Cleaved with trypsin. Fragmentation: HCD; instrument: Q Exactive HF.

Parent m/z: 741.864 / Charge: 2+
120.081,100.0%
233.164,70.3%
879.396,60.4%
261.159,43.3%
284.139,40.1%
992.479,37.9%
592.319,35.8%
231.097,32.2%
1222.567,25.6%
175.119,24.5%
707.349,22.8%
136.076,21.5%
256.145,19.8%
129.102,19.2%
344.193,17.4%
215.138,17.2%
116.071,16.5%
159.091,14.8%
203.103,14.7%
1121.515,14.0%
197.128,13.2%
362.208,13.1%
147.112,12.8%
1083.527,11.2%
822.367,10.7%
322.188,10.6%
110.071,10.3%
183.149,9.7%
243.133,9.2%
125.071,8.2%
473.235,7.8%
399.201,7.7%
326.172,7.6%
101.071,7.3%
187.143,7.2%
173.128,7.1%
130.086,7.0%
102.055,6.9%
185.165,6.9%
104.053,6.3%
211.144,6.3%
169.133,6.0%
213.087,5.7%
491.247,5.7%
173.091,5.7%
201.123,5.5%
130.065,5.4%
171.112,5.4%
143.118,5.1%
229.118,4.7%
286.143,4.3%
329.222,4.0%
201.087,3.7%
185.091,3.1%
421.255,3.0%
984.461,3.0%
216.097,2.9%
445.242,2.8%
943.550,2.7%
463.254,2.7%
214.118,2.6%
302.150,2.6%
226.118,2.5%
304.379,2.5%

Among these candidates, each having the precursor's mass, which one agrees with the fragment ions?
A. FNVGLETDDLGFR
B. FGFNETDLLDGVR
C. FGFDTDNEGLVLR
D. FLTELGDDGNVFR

D.

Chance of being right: 99%
Assigned peaks: 175.119: y1, 322.188: y2, 421.255: y3, 592.319: y5, 707.349: y6, 822.367: y7, 879.396: y8, 992.479: y9, 1121.515: y10, 1222.567: y11, 261.159: b2, 362.208: b3, 491.247: b4, 344.193: b3-H2O, 473.235: b4-H2O, 233.164: a2, 463.254: a4, 143.118: internal-LG-CO, 171.112: internal-LG, 187.143: internal-LT-CO, 197.128: internal-LT-H2O, 203.103: internal-TE-CO, 213.087: internal-TE-H2O, 214.118: internal-NV, 215.138: internal-LT, 231.097: internal-TE, 243.133: internal-EL, 102.055: imm. E, 120.081: imm. F